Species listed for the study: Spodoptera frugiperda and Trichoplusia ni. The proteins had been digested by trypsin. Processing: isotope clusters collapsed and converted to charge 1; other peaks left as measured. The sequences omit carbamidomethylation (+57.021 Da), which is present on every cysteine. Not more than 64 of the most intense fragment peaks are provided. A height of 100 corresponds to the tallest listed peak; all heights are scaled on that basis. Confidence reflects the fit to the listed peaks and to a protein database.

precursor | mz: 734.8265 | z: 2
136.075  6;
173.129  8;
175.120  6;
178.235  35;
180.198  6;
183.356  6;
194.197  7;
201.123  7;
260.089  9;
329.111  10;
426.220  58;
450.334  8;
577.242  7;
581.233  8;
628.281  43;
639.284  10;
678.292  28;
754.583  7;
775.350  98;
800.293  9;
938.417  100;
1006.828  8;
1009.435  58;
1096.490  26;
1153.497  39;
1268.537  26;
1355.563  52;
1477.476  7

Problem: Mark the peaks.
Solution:
y1 175.120
y3 426.220
y5 628.281
y6 775.350
y7 938.417
y8 1009.435
y9 1096.490
y10 1153.497
y11 1268.537
y12 1355.563
y12^2 678.292
b2 201.123
a2 173.129
int. SDG 260.089
Y immonium 136.075

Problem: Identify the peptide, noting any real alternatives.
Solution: ISDGSAYFSDHNR
Confidence in the match: 99%

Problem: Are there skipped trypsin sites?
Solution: No site was missed.

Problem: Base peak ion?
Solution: m/z 938.417 is due to y7, that is, the last 7 residues (YFSDHNR), charge 1+.

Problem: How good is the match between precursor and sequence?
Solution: From the calculated m/z, 734.8262, an error of +0.4 ppm follows.